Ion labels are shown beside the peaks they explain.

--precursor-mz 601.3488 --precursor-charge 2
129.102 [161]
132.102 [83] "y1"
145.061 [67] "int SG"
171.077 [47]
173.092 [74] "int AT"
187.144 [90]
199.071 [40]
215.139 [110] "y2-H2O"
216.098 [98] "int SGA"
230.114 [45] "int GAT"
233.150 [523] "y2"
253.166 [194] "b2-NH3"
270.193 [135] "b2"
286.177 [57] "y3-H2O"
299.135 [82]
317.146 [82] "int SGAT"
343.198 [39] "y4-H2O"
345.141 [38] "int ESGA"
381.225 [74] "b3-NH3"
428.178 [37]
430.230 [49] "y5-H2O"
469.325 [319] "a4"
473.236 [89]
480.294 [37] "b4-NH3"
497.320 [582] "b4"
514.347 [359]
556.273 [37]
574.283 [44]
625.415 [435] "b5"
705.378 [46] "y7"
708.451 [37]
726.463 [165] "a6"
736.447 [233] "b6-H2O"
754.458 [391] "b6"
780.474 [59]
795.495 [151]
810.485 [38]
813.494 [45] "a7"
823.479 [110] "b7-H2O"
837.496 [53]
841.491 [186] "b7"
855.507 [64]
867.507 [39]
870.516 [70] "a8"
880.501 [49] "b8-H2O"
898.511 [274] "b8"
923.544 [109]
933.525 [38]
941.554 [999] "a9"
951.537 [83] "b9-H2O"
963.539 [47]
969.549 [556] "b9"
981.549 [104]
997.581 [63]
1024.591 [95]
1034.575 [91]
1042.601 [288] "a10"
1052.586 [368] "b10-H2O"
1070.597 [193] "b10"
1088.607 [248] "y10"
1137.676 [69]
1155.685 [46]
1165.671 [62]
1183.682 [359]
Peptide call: IRQVKESGATL, confident, 99%
Mods: none
Precursor mass error: +0.3 ppm
Bonds covered: 9 of 10
Protein: T-complex protein 1 subunit epsilon (cct-5, P47209)
Taxon: Caenorhabditis elegans
Cleavage: one end was not made by the enzyme

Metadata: The origin of the sample is Caenorhabditis elegans. Sample details: strain: syp-4::ha(ie29); gfp::cosa-1(meIs8); genotype: HA-tagged SYP-4, GFP-tagged COSA-1; material: meiotic nuclei from germline; time: young adult (48 hours after L1); medium: peptone-enriched nematode growth medium with E. coli OP50; treatment: bait: anti-HA antibody (SYP-4::HA); extract: anti-HA immunoprecipitation, in-gel digestion. The protein sample was treated with chymotrypsin for digestion.